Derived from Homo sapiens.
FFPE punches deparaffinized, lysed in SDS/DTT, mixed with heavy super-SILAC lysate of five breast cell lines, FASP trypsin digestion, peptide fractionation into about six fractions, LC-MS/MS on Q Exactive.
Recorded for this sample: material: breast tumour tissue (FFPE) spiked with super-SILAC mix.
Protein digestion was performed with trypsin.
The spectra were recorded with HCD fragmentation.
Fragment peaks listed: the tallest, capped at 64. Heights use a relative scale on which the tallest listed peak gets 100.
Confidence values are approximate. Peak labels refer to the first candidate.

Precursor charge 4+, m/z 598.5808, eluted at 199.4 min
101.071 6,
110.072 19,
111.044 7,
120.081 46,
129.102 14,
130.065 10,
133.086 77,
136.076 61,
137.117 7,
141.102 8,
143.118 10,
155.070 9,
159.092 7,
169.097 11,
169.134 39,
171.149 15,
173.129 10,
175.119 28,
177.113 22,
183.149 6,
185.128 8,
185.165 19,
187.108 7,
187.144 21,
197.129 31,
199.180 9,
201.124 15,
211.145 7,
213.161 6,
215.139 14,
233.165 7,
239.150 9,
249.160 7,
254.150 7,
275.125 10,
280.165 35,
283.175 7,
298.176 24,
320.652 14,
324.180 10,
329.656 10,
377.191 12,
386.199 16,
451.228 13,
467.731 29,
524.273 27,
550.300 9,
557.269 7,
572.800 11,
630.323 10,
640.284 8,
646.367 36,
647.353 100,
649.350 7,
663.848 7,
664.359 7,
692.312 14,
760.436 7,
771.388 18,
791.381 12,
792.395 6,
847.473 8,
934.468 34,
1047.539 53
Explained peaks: 175.119 y(1) +R, 451.228 y(3) +FQ[Deamidated], 550.300 y(4) +V, 647.353 y(5) +P, 324.180 y(5)²⁺, 760.436 y(6) +I, 847.473 y(7) +S, 275.125 b(2) +HH, 329.656 b(6)²⁺, 771.388 b(7) +L, 386.199 b(7)²⁺, 467.731 b(8)²⁺ +Y, 1047.539 b(9) +L, 524.273 b(9)²⁺, 572.800 b(10)²⁺ +P, 630.323 y(5)-NH3, 320.652 b(6)-H2O²⁺, 377.191 b(7)-H2O²⁺, 663.848 b(12)-H2O²⁺, 169.134 int(PV-CO), 173.129 int(VT-CO), 183.149 int(LP-CO), 187.144 int(TL-CO), 197.129 int(PV), 201.124 int(VT), 211.145 int(LP), 215.139 int(TL), 280.165 int(PVT-H2O), 298.176 int(PVT), 101.071 Imm-Q, 110.072 Imm-H, 120.081 Imm-F, 136.076 Imm-Y
First choice: HHGPQTLYLPVTLSSIPVFQ[Deamidated]R
Confidence: 99%
PTMs: deamidation on Q20
Elemental formula: C111H171N29O30
Monoisotopic mass: 2390.2747 Da
Matched intensity: 64%
Bonds covered: 12 of 20
Protein match: Neutral alpha-glucosidase AB (GANAB, Q14697)
Residues: 785-805
Taxon: Homo sapiens
Neutral mass: 2390.294 Da
Stretches of unproven order: G3-T6, V11-S14, F19-Q20